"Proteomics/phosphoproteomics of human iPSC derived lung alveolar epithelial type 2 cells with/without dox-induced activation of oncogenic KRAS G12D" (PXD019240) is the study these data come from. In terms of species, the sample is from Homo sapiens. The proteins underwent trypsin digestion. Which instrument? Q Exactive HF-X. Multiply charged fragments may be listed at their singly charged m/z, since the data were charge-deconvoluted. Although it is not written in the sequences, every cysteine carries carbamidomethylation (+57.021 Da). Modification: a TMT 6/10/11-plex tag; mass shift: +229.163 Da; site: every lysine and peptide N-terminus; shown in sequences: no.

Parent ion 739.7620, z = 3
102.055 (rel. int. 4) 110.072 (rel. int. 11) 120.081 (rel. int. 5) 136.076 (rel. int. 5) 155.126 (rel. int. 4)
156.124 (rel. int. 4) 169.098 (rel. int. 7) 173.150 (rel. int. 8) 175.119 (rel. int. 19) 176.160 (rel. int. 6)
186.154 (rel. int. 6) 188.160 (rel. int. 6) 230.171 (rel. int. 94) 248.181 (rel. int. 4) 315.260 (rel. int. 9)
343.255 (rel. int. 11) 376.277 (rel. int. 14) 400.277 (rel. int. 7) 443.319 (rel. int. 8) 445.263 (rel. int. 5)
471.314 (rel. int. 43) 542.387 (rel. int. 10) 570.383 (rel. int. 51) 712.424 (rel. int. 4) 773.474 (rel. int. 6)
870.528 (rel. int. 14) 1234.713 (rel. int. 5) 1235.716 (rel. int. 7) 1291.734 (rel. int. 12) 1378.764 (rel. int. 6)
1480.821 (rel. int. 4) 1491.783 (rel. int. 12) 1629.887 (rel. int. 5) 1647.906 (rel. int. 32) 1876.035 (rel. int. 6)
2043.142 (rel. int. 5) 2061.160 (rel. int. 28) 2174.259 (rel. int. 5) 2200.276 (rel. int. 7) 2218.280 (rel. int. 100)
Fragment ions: 230.171 cleaved tag | 570.383 b4 | 471.314 b3 | 1647.906 y13 | 175.119 y1 | 1291.734 y9 | 343.255 b1 | 542.387 a4 | 315.260 a1 | 443.319 a3 | 400.277 b2 | 1235.716 y8 isotope | 1378.764 y10 | 1234.713 y8 | 1629.887 y13-H2O | 120.081 imm(F)
Proposed sequence: LGAVPATSGPTTFKQQR
ID confidence: very strong, 99%
Formula: C93[13C]8H167N25[15N]2O28; Calculated mass: 2216.2683 Da; Precursor mass error: -1.9 ppm; Cleavages seen: 8 of 16